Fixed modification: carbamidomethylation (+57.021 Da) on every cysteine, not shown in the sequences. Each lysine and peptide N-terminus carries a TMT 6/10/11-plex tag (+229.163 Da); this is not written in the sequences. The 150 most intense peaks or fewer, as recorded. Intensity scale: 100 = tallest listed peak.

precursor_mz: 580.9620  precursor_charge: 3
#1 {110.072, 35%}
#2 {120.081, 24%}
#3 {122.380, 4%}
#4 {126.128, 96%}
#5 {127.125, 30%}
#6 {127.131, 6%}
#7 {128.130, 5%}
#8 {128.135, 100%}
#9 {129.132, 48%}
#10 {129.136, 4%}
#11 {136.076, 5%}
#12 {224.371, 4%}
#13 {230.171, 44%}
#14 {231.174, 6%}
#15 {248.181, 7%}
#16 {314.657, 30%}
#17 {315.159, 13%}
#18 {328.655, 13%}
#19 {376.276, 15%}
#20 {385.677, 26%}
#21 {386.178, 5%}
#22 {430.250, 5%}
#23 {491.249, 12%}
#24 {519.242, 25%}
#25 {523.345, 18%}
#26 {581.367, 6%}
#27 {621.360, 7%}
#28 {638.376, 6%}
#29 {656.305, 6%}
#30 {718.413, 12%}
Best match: CEHNVYADFK
Estimated confidence: 0.99
PTMs: only the fixed ones | Chemical formula: C72[13C]8H119N17[15N]2O22S | Theoretical neutral mass: 1739.8707 Da | Matched intensity: 86% | Cleavages seen: 6 of 9 | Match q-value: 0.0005 | Protein: Glycine N-methyltransferase (gnmt, Q6P607) | Position in protein: 265-274 | Protein's organism: Danio rerio | Neutral mass: 1739.864 Da
Fragment matches:
ion	m/z
immonium H	110.072
immonium F	120.081
tag reporter	126.128
tag reporter	127.125
tag reporter	127.131
tag reporter	128.130
tag reporter	128.135
tag reporter	129.132
tag reporter	129.136
immonium Y	136.076
intact tag	230.171
intact tag iso1	231.174
b3++	328.655
y1	376.276
b4++	385.677
b4++ iso1	386.178
a2	491.249
b2	519.242
y2	523.345
y3	638.376
b3	656.305

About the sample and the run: Organism(s): Danio rerio. Sample conditions: material: liver; time: 21 days exposure. The sample was digested using trypsin. The measurements were made on Q Exactive.